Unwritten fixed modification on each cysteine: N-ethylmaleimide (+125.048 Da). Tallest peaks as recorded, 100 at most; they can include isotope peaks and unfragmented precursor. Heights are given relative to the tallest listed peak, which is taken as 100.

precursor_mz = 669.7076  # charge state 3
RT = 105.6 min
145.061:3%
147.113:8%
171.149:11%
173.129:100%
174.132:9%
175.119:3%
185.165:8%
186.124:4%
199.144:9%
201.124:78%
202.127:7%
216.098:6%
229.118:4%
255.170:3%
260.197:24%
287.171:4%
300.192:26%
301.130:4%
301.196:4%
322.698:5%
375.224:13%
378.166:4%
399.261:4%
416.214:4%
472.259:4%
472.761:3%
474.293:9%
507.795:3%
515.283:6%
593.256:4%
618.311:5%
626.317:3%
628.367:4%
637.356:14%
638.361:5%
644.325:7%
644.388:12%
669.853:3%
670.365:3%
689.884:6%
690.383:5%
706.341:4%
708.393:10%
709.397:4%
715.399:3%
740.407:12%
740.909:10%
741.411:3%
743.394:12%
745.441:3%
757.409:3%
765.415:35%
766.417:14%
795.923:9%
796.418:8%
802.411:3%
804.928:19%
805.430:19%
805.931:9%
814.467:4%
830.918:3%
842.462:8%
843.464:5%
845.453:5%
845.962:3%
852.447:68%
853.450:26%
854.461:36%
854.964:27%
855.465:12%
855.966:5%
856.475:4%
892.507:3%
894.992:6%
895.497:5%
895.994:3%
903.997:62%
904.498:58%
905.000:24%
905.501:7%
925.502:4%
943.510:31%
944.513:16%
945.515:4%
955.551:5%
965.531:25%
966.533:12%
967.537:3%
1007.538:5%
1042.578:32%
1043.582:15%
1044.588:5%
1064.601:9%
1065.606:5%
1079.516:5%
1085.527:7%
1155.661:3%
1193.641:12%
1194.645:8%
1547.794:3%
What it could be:
  TVVVETGKEVISGAYVDLK	0.99
Monoisotopic mass: 2006.0936 Da
Matched intensity: 88%
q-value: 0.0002
From protein: Peroxisomal multifunctional enzyme type 2 (Mfe2, Q9VXJ0)
Protein's organism: Drosophila melanogaster
Measured neutral mass: 2006.101 Da
Order not shown by the fragments: T1-V2, G7-K8
Annotation: 145.061 [internal-SG] | 147.113 [y1] | 171.149 [internal-VV-CO] | 173.129 [a2] | 174.132 [a2 iso1] | 186.124 [internal-GK] | 199.144 [internal-VV] | 201.124 [b2] | 202.127 [b2 iso1] | 216.098 [internal-SGA] | 229.118 [internal-VE] | 260.197 [y2] | 287.171 [internal-TGK] | 300.192 [b3] | 301.196 [b3 iso1] | 375.224 [y3] | 378.166 [internal-YVD] | 399.261 [b4] | 416.214 [internal-ETGK] | 472.259 [b9++] | 472.761 [b9++ iso1] | 474.293 [y4] | 637.356 [y5] | 638.361 [y5 iso1] | 689.884 [y13++] | 690.383 [y13++ iso1] | 708.393 [y6] | 709.397 [y6 iso1] | 740.407 [y14++] | 740.909 [y14++ iso1] | 741.411 [y14++ iso2] | 765.415 [y7] | 766.417 [y7 iso1] | 795.923 [y15-H2O++] | 796.418 [y15-H2O++ iso1] | 804.928 [y15++] | 805.430 [y15++ iso1] | 805.931 [y15++ iso2] | 814.467 [b8] | 845.453 [y16-H2O++] | 845.962 [y16-H2O++ iso1] | 852.447 [y8] | 853.450 [y8 iso1] | 854.461 [y16++] | 854.964 [y16++ iso1] | 855.465 [y16++ iso2] | 855.966 [y16++ iso3] | 894.992 [y17-H2O++] | 895.497 [y17-H2O++ iso1] | 895.994 [y17-H2O++ iso2] | 903.997 [y17++] | 904.498 [y17++ iso1] | 905.000 [y17++ iso2] | 905.501 [y17++ iso3] | 925.502 [b9-H2O] | 943.510 [b9] | 944.513 [b9 iso1] | 945.515 [b9 iso2] | 965.531 [y9] | 966.533 [y9 iso1] | 967.537 [y9 iso2] | 1042.578 [b10] | 1043.582 [b10 iso1] | 1044.588 [b10 iso2] | 1064.601 [y10] | 1065.606 [y10 iso1] | 1155.661 [b11] | 1193.641 [y11] | 1194.645 [y11 iso1]

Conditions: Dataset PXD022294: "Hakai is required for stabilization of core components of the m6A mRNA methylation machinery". The biological source of the sample is Drosophila melanogaster. Recorded for this sample: strain: S2R+; material: cells; silac mix: Hakai knockdown (heavy) vs lacZ control knockdown (light), forward. Protein digestion was performed with trypsin. The fragmentation method was HCD, and the measurements were made on Q Exactive Plus.